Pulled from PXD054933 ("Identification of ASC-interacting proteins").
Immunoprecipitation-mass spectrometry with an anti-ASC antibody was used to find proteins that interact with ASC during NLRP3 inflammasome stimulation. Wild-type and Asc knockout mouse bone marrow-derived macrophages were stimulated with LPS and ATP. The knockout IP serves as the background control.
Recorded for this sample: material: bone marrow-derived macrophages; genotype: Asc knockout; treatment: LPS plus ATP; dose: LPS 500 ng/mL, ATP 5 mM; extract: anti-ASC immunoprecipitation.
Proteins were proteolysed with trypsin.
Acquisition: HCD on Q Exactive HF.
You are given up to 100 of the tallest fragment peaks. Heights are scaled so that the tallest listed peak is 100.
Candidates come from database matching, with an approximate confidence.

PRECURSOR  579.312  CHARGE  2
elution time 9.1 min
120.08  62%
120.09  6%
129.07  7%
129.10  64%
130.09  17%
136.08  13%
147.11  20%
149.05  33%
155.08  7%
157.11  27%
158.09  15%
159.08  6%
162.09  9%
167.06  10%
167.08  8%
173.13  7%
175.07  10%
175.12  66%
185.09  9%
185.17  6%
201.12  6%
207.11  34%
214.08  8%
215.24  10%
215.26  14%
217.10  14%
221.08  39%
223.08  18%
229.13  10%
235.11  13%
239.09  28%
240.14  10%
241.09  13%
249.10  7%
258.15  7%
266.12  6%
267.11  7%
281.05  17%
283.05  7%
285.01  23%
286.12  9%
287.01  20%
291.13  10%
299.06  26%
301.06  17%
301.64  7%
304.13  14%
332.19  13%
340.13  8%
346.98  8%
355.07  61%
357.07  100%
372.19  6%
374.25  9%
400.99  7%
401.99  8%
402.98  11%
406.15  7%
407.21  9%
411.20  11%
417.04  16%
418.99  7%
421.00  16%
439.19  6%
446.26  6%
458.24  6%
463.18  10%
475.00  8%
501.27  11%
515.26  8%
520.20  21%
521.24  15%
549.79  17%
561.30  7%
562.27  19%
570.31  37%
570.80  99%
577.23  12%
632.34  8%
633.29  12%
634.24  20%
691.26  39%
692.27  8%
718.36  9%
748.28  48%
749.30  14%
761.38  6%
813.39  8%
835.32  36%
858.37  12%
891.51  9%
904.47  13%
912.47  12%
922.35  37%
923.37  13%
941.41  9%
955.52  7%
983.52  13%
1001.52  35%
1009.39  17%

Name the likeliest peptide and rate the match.
RPGGPQYGVAR
Certainty: near certain, 99%

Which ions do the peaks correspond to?
  175.12 y1
  904.47 y9
  1001.52 y10
  501.27 y10²⁺
  813.39 b8
  407.21 b8²⁺
  912.47 b9
  983.52 b10
  157.11 y1-H2O
  158.09 y1-NH3
  229.13 y2-NH3
  955.52 a10
  570.31 parent-H2O²⁺
  570.80 parent-NH3²⁺
  136.08 Y immonium

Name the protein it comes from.
Protein-tyrosine kinase 2-beta (Ptk2b, Q9QVP9), residues 412 to 422.

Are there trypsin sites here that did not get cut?
No missed cleavages.

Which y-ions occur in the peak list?
y1, y9 and y10.